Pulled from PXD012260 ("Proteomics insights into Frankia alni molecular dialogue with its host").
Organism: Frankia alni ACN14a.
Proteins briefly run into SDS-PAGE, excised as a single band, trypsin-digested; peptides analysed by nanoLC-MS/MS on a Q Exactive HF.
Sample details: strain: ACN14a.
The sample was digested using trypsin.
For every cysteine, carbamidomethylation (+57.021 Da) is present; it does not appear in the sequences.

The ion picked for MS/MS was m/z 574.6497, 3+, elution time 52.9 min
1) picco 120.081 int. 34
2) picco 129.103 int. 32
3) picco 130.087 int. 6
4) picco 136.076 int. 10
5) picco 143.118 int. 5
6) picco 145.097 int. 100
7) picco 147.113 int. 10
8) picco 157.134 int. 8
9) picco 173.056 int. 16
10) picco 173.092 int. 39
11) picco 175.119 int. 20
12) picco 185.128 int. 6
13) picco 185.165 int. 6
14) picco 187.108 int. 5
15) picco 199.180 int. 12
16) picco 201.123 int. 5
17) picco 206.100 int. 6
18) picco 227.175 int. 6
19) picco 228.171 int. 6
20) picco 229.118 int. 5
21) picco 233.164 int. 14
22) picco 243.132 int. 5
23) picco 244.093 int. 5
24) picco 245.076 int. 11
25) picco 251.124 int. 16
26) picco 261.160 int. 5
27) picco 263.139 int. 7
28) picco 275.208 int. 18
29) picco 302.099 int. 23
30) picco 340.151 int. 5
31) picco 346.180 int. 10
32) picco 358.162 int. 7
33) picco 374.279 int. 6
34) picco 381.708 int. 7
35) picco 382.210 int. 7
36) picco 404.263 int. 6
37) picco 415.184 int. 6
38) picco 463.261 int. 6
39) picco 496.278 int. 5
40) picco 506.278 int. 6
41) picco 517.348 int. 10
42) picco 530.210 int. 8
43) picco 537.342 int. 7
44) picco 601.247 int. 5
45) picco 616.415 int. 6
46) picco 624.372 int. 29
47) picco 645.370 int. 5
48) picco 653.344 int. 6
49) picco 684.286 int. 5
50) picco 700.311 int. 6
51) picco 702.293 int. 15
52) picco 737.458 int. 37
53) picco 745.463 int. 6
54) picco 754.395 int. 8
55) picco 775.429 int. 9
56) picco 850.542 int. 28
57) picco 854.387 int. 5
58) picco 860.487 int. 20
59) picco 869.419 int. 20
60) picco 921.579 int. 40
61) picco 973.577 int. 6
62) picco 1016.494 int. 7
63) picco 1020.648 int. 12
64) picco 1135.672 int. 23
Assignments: 129.103 y1-H2O, 130.087 y1-NH3, 136.076 imm. Y, 145.097 a2, 147.113 y1, 157.134 int(AI-CO), 173.056 int(GD), 173.092 b2, 185.128 int(AI), 199.180 int(II-CO), 201.123 int(IS), 227.175 int(II), 228.171 int(VK), 229.118 int(LD), 243.132 int(EL), 244.093 int(AGD), 245.076 int(DE), 263.139 int(YV), 275.208 y2, 302.099 int(GDE), 340.151 int(DEL-H2O), 358.162 int(DEL), 374.279 y3, 415.184 int(GDEL), 537.342 y4, 624.372 y5, 684.286 b7-H2O, 702.293 b7, 737.458 y6, 775.429 y14^2, 850.542 y7, 854.387 b9-H2O, 921.579 y8, 1020.648 y9, 1135.672 y10
Assignment: TAGDELDVAIISYVKK
Confidence: 0.99
Other candidates: none
Chemical formula: C77H128N18O26
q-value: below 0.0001
Organism: Frankia alni
Residues the ladder does not order: T1-A2, G3-L6